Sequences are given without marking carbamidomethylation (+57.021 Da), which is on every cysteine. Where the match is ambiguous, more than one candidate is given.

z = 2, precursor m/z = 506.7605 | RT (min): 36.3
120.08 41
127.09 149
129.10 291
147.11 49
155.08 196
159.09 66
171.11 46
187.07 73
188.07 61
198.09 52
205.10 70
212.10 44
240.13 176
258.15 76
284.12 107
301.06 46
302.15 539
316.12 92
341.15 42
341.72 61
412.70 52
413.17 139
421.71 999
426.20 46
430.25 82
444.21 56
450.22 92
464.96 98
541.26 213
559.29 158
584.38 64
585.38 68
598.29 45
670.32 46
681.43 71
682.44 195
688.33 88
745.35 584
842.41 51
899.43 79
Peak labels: internal GP-CO (127.09) | internal GP (155.08) | imm W (159.09) | b(2) (171.11) | internal GE (187.07) | y(1) (205.10) | internal GPG (212.10) | internal EK-H2O (240.13) | internal EK (258.15) | internal PGE (284.12) | y(2) (302.15) | internal GEE (316.12) | internal GPGE (341.15) | y(7)-H2O++ (412.70) | internal PGEE (413.17) | y(7)++ (421.71) | y(3) (430.25) | internal GEEK (444.21) | y(8)++ (450.22) | internal PGEEK (541.26) | y(4) (559.29) | y(5)-H2O (670.32) | y(5) (688.33) | y(6) (745.35) | y(7) (842.41) | y(8) (899.43)
Interpretation: LGPGEEKPW
P(correct): 99%
Modifications: none | Elemental formula: C47H69N11O14 | Precursor error: +3.8 ppm | Intensity explained: 78% | Bond coverage: 8 of 8 | Order taken from the database: none

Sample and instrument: Species sampled: Homo sapiens. MS/MS fragmentation: HCD.